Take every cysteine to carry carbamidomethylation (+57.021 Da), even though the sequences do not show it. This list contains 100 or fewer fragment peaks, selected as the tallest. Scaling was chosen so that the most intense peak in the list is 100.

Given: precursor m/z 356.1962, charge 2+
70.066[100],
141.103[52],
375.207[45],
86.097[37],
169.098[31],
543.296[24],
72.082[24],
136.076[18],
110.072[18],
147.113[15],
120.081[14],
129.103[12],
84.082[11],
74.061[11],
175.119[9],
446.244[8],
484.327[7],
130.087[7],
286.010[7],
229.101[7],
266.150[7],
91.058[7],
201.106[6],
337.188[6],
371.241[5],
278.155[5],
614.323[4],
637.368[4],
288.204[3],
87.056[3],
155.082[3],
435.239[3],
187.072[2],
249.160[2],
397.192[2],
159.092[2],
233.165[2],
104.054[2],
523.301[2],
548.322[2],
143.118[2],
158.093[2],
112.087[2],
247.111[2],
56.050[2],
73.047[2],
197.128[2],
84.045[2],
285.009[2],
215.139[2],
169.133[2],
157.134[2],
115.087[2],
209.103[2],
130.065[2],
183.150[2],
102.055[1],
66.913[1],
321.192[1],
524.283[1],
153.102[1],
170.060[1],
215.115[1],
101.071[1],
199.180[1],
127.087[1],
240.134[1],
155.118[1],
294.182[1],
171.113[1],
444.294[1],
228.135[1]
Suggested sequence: PAPAPMK [99%]
Modified residues: none; Formula: C32H54N8O8S; Share of listed intensity explained: 59%; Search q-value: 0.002; Protein match: Small ribosomal subunit protein bS16 (rpsP, A0ABY3YXC1); Position in protein: 87-93; Termini: one end was not made by the enzyme; Stretches of unproven order: P1-A2
Fragment matches: 147.113 [y1 +K], 278.155 [y2 +M], 375.207 [y3 +P], 446.244 [y4 +A], 543.296 [y5 +P], 169.098 [b2 +PA], 266.150 [b3 +P], 337.188 [b4 +A], 129.103 [y1-H2O], 130.087 [y1-NH3], 215.115 [y4-NH3^2], 141.103 [a2], 201.106 [internal PM-CO], 229.101 [internal PM], 240.134 [internal APA], 397.192 [internal PAPM], 70.066 [Imm-P], 84.082 [Imm-K-NH3], 104.054 [Imm-M]

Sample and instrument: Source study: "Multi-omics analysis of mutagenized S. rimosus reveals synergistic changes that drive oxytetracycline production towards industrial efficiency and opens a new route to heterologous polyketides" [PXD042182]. Sample: Streptomyces rimosus subsp. rimosus. Experimental condition: material: cells. Cleavage enzyme: trypsin. The instrument in this experiment was Q Exactive HF. Where isotope peaks gave a fragment's charge, it was converted to its singly charged m/z.